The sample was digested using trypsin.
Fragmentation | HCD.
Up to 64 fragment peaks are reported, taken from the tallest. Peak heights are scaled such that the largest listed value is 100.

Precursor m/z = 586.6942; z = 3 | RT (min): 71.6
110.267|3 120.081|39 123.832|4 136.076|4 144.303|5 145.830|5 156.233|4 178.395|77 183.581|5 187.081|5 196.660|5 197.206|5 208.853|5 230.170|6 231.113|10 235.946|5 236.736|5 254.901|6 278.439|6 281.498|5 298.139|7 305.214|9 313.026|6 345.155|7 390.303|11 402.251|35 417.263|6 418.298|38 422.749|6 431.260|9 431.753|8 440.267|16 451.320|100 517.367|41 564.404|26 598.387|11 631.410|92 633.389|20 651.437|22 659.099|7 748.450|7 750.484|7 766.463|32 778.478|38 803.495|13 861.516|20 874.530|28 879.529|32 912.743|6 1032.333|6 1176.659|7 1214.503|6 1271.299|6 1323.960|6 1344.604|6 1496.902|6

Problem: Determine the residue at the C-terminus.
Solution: Lysine, symbol K.

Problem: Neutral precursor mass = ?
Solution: Evaluating 3 × (m/z − 1.00728) gives 1757.061 Da.

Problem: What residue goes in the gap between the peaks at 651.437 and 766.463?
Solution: The difference is 115.026, which corresponds to aspartate (D), residue mass 115.027.

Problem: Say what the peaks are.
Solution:
451.320: y1
631.410: b3
517.367: b2
120.081: imm. F
418.298: b1
778.478: b4
879.529: b5
766.463: y4
564.404: y2
651.437: y3
861.516: b5-H2O
390.303: a1
305.214: intact tag
750.484: a4
1176.659: b8-H2O
748.450: y4-H2O

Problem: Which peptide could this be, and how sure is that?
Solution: (tmtpro)-LVNFTLDSLK(tmtpro)
ID confidence: confident, 99%

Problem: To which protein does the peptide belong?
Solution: Small ribosomal subunit protein mS46 (RSM28, Q03430), residues 225 to 234.

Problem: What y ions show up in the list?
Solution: y1, y2, y3 and y4.